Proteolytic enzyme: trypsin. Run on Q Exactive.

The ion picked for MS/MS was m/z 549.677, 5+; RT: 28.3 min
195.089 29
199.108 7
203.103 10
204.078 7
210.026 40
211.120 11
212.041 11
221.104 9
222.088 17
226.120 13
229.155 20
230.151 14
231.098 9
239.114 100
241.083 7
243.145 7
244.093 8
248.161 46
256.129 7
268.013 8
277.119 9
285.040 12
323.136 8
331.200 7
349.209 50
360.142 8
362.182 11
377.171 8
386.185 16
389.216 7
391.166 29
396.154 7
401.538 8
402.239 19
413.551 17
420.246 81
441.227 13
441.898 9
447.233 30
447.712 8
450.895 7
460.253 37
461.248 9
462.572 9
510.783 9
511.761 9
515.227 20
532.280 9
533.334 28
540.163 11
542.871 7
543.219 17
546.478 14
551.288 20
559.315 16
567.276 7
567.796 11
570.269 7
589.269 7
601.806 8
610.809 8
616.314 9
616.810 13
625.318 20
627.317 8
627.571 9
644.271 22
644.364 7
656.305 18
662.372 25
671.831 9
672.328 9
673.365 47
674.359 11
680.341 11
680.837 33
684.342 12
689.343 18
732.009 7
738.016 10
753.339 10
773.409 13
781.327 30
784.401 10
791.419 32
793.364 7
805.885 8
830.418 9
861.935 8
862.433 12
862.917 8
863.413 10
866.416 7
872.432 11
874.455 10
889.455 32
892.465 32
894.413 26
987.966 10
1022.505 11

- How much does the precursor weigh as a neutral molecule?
  Multiplying (m/z − 1.00728) by 5 gives a neutral mass of 2743.349 Da.

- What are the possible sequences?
  1. THFEEHIKPTFQDNKTEEIATTK (0.99)

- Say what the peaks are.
  199.108 is int. PT; 203.103 is int. TT; 211.120 is a2; 221.104 is b2-H2O; 230.151 is y2-H2O; 231.098 is int. TE; 239.114 is b2; 243.145 is int. NK; 244.093 is int. QD; 248.161 is y2; 277.119 is int. FE; 331.200 is y3-H2O; 349.209 is y3; 360.142 is int. TEE; 386.185 is b3; 391.166 is b6²⁺; 396.154 is int. EEH; 402.239 is y4-H2O; 420.246 is y4; 447.712 is b7²⁺; 510.783 is y9²⁺; 511.761 is b8²⁺; 515.227 is b4; 533.334 is y5; 543.219 is int. HFEE; 601.806 is b10-H2O²⁺; 610.809 is b10²⁺; 616.314 is y11-H2O²⁺; 616.810 is y11-NH3²⁺; 625.318 is y11²⁺; 644.271 is b5; 644.364 is y6-H2O; 662.372 is y6; 680.341 is y12-H2O²⁺; 680.837 is y12-NH3²⁺; 684.342 is b11²⁺; 689.343 is y12²⁺; 738.016 is b18³⁺; 773.409 is y7-H2O; 781.327 is b6; 791.419 is y7; 805.885 is b13²⁺; 861.935 is y15²⁺; 862.433 is y15²⁺ 13C; 862.917 is b14²⁺; 863.413 is b14²⁺ 13C; 866.416 is a7; 874.455 is y8-H2O; 892.465 is y8; 894.413 is b7; 1022.505 is b8

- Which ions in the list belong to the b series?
  b2, b3, b4, b5, b6, b7, b8, b10, b11, b13, b14 and b18.

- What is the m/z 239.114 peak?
  The ion observed at m/z 239.114 is b2. It represents the first 2 residues (TH), charge 1+.

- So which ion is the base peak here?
  m/z 239.114 is due to b2, that is, the first 2 residues (TH), charge 1+.

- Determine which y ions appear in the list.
  y2, y3, y4, y5, y6, y7, y8, y9, y11, y12 and y15.